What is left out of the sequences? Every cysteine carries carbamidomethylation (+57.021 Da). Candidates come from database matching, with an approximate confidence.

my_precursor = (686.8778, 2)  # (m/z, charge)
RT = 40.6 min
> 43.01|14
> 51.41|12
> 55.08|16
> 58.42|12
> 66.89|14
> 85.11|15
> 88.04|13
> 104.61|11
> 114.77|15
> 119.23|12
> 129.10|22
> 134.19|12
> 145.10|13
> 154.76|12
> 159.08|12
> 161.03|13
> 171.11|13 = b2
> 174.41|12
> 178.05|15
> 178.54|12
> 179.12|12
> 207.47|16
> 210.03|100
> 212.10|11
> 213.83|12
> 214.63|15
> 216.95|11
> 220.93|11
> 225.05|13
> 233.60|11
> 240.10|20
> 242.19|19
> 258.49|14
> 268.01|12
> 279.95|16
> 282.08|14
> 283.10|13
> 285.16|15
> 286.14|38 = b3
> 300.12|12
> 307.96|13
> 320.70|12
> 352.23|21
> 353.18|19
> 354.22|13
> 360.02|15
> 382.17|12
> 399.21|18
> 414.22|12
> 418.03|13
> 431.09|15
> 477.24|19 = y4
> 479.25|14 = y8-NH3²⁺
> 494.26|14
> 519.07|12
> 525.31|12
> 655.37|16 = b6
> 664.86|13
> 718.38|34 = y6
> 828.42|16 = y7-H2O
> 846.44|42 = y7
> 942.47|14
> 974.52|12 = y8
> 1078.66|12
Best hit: LGDLKQQLNSTR
Reliability: 99%
Other possibilities: none
Elemental formula: C57H101N19O20
Calculated mass: 1371.7470 Da
Protein match: Uncharacterized protein (CHLRE_06g259100v5, A0A2K3DMK6)
Residues: 1019-1030
Precursor neutral mass: 1371.741 Da
Residues whose order the peaks leave open: L1-G2, Q7-L8, N9-R12

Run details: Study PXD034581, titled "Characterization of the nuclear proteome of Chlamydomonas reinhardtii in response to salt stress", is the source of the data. The biological source of the sample is Chlamydomonas reinhardtii. Sample conditions: strain: CC-503 cw92 mt+; material: cells; extract: nuclear proteins; medium: TAP medium; time: 24 h. Digestion of the proteins employed trypsin. The spectra were recorded on maXis.